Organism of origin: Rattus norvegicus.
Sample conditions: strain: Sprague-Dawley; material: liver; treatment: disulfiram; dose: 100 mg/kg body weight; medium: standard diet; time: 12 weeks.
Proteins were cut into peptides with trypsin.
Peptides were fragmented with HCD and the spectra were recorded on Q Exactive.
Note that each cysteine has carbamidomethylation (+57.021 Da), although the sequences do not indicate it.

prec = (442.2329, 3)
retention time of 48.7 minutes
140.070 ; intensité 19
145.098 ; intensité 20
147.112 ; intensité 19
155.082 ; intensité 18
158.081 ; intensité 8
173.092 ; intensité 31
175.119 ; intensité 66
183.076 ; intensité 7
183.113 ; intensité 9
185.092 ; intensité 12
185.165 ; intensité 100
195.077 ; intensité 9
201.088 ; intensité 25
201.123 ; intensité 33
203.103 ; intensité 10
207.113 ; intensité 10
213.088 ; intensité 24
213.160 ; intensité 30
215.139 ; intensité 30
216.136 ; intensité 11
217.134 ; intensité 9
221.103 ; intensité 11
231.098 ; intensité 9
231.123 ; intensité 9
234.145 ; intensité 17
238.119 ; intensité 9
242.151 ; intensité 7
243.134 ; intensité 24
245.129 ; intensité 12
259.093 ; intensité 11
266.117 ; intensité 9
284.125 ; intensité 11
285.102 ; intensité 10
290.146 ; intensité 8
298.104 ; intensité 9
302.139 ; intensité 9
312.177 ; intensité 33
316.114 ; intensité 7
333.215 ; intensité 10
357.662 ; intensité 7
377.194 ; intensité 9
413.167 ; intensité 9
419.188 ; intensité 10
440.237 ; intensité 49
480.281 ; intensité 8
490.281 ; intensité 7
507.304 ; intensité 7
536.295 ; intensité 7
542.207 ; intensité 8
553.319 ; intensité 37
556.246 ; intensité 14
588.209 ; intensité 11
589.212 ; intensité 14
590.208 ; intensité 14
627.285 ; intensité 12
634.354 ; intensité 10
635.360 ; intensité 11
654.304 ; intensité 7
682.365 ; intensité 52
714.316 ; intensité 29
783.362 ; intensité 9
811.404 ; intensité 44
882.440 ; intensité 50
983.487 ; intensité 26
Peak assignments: 175.119 = y1 | 312.177 = y2 | 440.237 = y3 | 553.319 = y4 | 682.365 = y5 | 811.404 = y6 | 882.440 = y7 | 983.487 = y8 | 213.160 = b2 | 536.295 = y4-NH3 | 185.165 = a2 | 145.098 = TA-CO internal | 155.082 = TA-H2O internal | 173.092 = TA internal | 183.076 = AE-H2O internal | 201.088 = AE internal | 203.103 = ET-CO internal | 213.088 = ET-H2O internal | 215.139 = LE-CO internal | 231.098 = ET internal | 242.151 = IQ internal | 243.134 = LE internal | 259.093 = EE internal
Potential peptides:
  VLETAEEIQHR: 0.99
PTMs: none
Elemental formula: C56H93N17O20
Calculated mass: 1323.6783 Da
Error: -1.1 ppm
Matched intensity: 60%
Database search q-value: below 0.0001
Protein match: Spectrin alpha chain, erythrocytic 1 (Spta1, D4A678)
Residues: 16-26
Protein's organism: Rattus norvegicus
Neutral mass: 1323.677 Da
Residues whose order the peaks leave open: V1-L2